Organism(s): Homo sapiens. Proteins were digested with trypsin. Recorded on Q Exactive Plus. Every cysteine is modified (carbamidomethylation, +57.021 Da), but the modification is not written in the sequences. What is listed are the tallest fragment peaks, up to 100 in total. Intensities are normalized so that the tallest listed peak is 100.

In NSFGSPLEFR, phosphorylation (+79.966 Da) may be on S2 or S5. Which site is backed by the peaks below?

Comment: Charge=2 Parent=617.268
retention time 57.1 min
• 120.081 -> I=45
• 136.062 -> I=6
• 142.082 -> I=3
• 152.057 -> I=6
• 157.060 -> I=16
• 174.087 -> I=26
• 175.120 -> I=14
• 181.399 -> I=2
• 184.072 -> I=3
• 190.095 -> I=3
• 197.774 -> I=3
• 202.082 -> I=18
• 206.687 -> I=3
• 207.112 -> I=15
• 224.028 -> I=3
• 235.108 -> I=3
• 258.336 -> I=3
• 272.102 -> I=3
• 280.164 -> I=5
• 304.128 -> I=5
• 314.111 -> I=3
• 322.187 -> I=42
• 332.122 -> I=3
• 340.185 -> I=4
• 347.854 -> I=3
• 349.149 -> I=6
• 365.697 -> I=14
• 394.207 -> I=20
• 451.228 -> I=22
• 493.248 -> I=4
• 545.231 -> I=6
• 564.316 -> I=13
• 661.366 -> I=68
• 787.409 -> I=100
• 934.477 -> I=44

It is S5, and not S2, that fits b_2 at 202.082 and b_3 at 349.149. The modification is on S5: NSFGS[Phospho]PLEFR.

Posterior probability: 99%
Labelled peaks: 175.120: y_1; 322.187: y_2; 451.228: y_3; 564.316: y_4; 661.366: y_5; 202.082: b_2; 349.149: b_3; 365.697: y_6-H3PO4^2; 787.409: y_7-H3PO4; 394.207: y_7-H3PO4^2; 934.477: y_8-H3PO4; 184.072: b_2-H2O; 332.122: b_3-NH3; 174.087: a_2; 207.112: internal SF-CO; 235.108: internal SF; 340.185: internal PLE; 120.081: immonium F